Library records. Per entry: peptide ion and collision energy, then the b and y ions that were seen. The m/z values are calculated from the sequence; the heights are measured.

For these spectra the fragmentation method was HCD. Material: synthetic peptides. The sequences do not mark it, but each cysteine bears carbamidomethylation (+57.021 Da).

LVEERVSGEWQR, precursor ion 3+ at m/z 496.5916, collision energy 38
638.31[100] [y10++]
687.84[50] [y11++]
573.79[37] [y9++]
175.12[33] [y1+]
762.35[19] [y6+]
509.26[13] [y8++]
489.26[11] [y3+]
861.42[9] [y7+]
675.32[9] [y5+]
213.16[7] [b2+]
303.18[4] [y2+]
627.35[2] [b5+]
500.26[1] [b9++]

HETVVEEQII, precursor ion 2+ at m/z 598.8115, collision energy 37
695.34[100] [b6+]
566.29[89] [b5+]
467.22[77] [b4+]
267.11[48] [b2+]
824.38[47] [b7+]
952.44[41] [b8+]
368.16[29] [b3+]
245.19[26] [y2+]
132.10[22] [y1+]

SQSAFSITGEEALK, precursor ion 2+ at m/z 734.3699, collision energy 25
1252.64[100] [y12+]
947.50[95] [y9+]
1094.57[77] [y10+]
216.10[75] [b2+]
747.39[56] [y7+]
1165.61[35] [y11+]
646.34[32] [y6+]
860.47[31] [y8+]
303.13[23] [b3+]
374.17[18] [b4+]
147.11[15] [y1+]
521.24[14] [b5+]
331.23[5] [y3+]
260.20[5] [y2+]
460.28[5] [y4+]
608.27[3] [b6+]
547.79[3] [y10++]

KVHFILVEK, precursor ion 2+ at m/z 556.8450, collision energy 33
443.26[100] [y7++]
885.52[57] [y7+]
147.11[52] [y1+]
748.46[45] [y6+]
276.16[33] [y2+]
601.39[23] [y5+]
738.47[21] [b6+]
625.38[20] [b5+]
375.22[19] [y3+]
488.31[19] [y4+]
837.53[19] [b7+]
984.59[16] [y8+]
512.30[15] [b4+]
966.58[13] [b8+]
365.23[13] [b3+]
492.80[9] [y8++]
369.74[7] [b6++]
419.27[7] [b7++]
228.17[5] [b2+]

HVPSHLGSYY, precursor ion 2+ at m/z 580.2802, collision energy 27
923.43[100] [y8+]
237.13[82] [b2+]
408.21[15] [b8++]
1022.49[8] [y9+]
489.74[8] [b9++]
739.34[7] [y6+]
345.14[7] [y2+]
364.70[7] [b7++]
558.28[6] [b5+]
279.64[5] [b5++]
671.36[5] [b6+]
336.18[4] [b6++]
602.28[3] [y5+]
182.08[3] [y1+]
815.42[3] [b8+]
826.37[2] [y7+]
728.38[2] [b7+]
421.22[2] [b4+]
978.48[1] [b9+]
489.20[1] [y4+]
432.18[1] [y3+]

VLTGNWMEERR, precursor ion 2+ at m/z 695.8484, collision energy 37
175.12[100] [y1+]
213.16[70] [b2+]
589.77[58] [y9++]
646.31[49] [y10++]
1060.48[44] [b9+]
331.22[41] [y2+]
539.25[24] [y8++]
1178.54[22] [y9+]
460.26[20] [y3+]
720.35[17] [y5+]
1077.49[12] [y8+]
1216.58[11] [b10+]
510.74[11] [y7++]
453.72[11] [y6++]
906.43[9] [y6+]
589.31[7] [y4+]
671.35[4] [b6+]
371.23[4] [b4+]
1020.47[4] [y7+]
485.27[3] [b5+]

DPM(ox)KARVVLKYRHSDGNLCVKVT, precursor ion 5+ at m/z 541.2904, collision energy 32
662.01[100] [b17+++]
624.00[90] [b16+++]
120.07[64] [y1+]
446.30[58] [y4+]
606.33[56] [y5+]
347.23[43] [y3+]
699.71[23] [b18+++]
303.67[16] [y5++]
360.21[15] [y6++]
663.36[15] [y17+++]
457.25[13] [b8++]
219.13[12] [y2+]
110.07[10] [imm H]
992.51[10] [b17++]
566.65[9] [b14+++]
604.99[7] [b15+++]
213.09[7] [b2+]
935.49[6] [b16++]
719.41[5] [y6+]
577.84[4] [b10++]
223.65[4] [y4++]
358.18[3] [b6++]
753.05[3] [b19+++]
407.72[3] [b7++]
630.34[3] [y16+++]
805.95[3] [b13++]
1049.05[2] [b18++]
537.64[2] [b13+++]
360.12[2] [b3+]
445.74[1] [y8++]
305.17[1] [b8+++]

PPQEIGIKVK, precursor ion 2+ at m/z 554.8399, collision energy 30
506.31[100] [y9++]
735.40[42] [b7+]
481.79[36] [b9++]
147.11[34] [y1+]
863.50[33] [b8+]
246.18[29] [y2+]
1011.62[20] [y9+]
452.21[14] [b4+]
565.30[14] [b5+]
622.32[12] [b6+]
786.51[12] [y7+]
962.57[12] [b9+]
914.57[9] [y8+]
544.38[9] [y5+]
374.28[9] [y3+]
657.47[8] [y6+]
195.11[6] [b2+]
323.17[6] [b3+]
457.79[4] [y8++]
487.36[1] [y4+]
432.25[1] [b8++]

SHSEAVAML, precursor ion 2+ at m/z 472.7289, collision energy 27
682.32[100] [b7+]
611.28[29] [b6+]
132.10[28] [y1+]
813.36[26] [b8+]
263.14[23] [y2+]
512.21[12] [b5+]
341.66[7] [b7++]
225.10[4] [b2+]
441.17[3] [b4+]
306.14[2] [b6++]
334.18[2] [y3+]
312.13[1] [b3+]
407.18[1] [b8++]

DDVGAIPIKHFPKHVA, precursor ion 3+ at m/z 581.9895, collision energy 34
587.35[100] [y10++]
231.06[77] [b2+]
707.92[60] [y13++]
326.18[43] [y3+]
551.33[35] [y5+]
835.46[20] [y7+]
1173.69[18] [y10+]
698.40[18] [y6+]
643.89[14] [y11++]
482.28[13] [y8++]
330.13[12] [b3+]
189.12[11] [y2+]
458.19[10] [b5+]
679.41[10] [y12++]
963.55[8] [y8+]
387.15[7] [b4+]
418.23[7] [y7++]
276.17[4] [y5++]
538.82[4] [y9++]
349.70[3] [y6++]
454.28[3] [y4+]

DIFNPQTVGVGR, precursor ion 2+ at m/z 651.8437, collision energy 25
813.46[100] [y8+]
407.23[42] [y8++]
927.50[26] [y9+]
388.23[21] [y4+]
229.12[20] [b2+]
175.12[17] [y1+]
1074.57[17] [y10+]
376.19[14] [b3+]
464.25[11] [y9++]
487.30[10] [y5+]
490.23[10] [b4+]
588.35[10] [y6+]
232.14[8] [y2+]
537.79[7] [y10++]
594.33[3] [y11++]

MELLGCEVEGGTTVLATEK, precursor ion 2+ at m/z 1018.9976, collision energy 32
261.09[100] [b2+]
374.17[75] [b3+]
976.53[42] [y10+]
1105.57[37] [y11+]
561.32[34] [y5+]
448.24[29] [y4+]
377.20[21] [y3+]
1204.64[20] [y12+]
1550.74[16] [y15+]
1333.68[12] [y13+]
761.44[9] [y7+]
919.51[8] [y9+]
487.26[8] [b4+]
147.11[7] [y1+]
276.16[7] [y2+]
660.39[7] [y6+]
1493.72[6] [y14+]
862.49[6] [y8+]
833.35[5] [b7+]
704.31[4] [b6+]
544.28[4] [b5+]
932.42[4] [b8+]
832.41[2] [y16++]
1663.82[2] [y16+]
460.26[2] [y9++]
1061.46[1] [b9+]
888.96[1] [y17++]
667.35[1] [y13++]

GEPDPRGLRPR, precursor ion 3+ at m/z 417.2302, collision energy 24
426.27[100] [y7++]
532.31[52] [y9++]
187.07[14] [b2+]
399.15[2] [b4+]
175.12[1] [y1+]
483.78[1] [y8++]
272.17[1] [y2+]
598.38[1] [y5+]
489.76[1] [b9++]
299.69[1] [y5++]
538.29[1] [b10++]
284.12[1] [b3+]

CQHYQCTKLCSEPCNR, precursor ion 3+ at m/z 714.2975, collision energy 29
546.25[100] [y4+]
922.35[84] [y7+]
926.90[75] [y14++]
762.32[69] [y6+]
1035.43[65] [y8+]
858.37[58] [y13++]
426.16[33] [b3+]
610.27[32] [b9++]
776.84[31] [y12++]
289.10[30] [b2+]
978.36[25] [b7+]
690.29[22] [b10++]
675.29[18] [y5+]
717.28[18] [b5+]
712.81[17] [y11++]
589.22[15] [b4+]
582.27[15] [y9++]
225.10[14] [y3++]
798.32[7] [b12++]
877.31[7] [b6+]
518.22[6] [y8++]